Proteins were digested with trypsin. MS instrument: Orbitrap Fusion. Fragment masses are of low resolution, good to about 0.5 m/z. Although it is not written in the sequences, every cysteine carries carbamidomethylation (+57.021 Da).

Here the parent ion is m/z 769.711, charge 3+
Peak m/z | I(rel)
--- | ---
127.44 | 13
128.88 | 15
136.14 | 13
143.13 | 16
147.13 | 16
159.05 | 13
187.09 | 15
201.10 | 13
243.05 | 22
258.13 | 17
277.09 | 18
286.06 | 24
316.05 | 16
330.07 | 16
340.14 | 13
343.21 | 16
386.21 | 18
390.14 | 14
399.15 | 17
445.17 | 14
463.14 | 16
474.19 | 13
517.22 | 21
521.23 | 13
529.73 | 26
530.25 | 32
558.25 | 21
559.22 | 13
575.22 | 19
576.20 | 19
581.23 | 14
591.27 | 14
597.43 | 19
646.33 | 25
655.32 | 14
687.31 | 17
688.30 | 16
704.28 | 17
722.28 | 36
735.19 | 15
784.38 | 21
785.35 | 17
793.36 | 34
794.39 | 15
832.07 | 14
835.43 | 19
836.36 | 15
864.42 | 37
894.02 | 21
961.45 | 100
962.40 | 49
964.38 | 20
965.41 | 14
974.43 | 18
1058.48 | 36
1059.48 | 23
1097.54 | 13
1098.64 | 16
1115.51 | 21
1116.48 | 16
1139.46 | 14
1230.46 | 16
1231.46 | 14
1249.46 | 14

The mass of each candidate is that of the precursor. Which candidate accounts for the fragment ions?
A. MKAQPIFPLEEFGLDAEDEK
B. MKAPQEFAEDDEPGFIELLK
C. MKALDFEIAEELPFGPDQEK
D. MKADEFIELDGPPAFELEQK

It is D, MKADEFIELDGPPAFELEQK.

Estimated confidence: very high, 99%
Assignments: 961.45 y8; 962.40 y8 13C; 864.42 y7; 722.28 b6 or b13++; 1058.48 y9; 793.36 y6; 529.73 y9++; 646.33 y5; 243.05 b2-NH3; 558.25 y10++ or b5-NH3; 1115.51 y10; 517.22 y4; 964.38 b8; 835.43 b7; 575.22 b5; 258.13 y2-NH3; 704.28 b6-H2O; 147.13 y1; 1230.46 y11; 1116.48 y10 13C; 794.39 y6 13C; 1249.46 b11; 965.41 b8 13C; 1231.46 y11 13C; 1097.54 y10-H2O